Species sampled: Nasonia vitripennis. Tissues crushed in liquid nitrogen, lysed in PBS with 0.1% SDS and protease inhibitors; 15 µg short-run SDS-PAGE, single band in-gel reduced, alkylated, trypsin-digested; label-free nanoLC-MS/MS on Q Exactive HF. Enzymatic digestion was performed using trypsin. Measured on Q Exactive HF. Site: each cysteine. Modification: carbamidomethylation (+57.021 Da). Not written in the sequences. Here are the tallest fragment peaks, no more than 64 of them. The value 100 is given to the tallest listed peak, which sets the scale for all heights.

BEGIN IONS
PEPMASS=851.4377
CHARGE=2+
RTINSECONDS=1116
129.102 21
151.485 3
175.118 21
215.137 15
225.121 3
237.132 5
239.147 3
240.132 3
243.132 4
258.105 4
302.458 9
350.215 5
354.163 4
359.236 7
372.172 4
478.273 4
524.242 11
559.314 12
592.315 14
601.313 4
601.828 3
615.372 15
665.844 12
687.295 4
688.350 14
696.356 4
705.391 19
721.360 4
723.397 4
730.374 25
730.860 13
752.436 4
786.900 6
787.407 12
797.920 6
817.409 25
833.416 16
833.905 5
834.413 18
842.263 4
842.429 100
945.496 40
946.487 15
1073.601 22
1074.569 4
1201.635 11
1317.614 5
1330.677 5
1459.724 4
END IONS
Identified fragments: 175.118: y1; 215.137: a2; 225.121: b2-H2O; 243.132: b2; 258.105: int EQ; 354.163: b3-H2O; 359.236: y3; 372.172: b3; 559.314: y5; 592.315: y10-H2O^2; 601.313: y10^2; 665.844: y11^2; 688.350: y6; 721.360: y12-H2O^2; 730.374: y12^2; 786.900: y13^2; 817.409: y7; 842.429: precursor-H2O^2; 945.496: y8; 1073.601: y9; 1201.635: y10; 1330.677: y11; 1459.724: y12
Ranked matches:
1. EIEEQKKEEAEAIR	0.99
Elemental formula: C71H120N20O28
Calculated mass: 1700.8581 Da
Error: +1.6 ppm
Protein's organism: Nasonia vitripennis
Neutral mass: 1700.861 Da
Residues the ladder does not order: A10-E11, A12-I13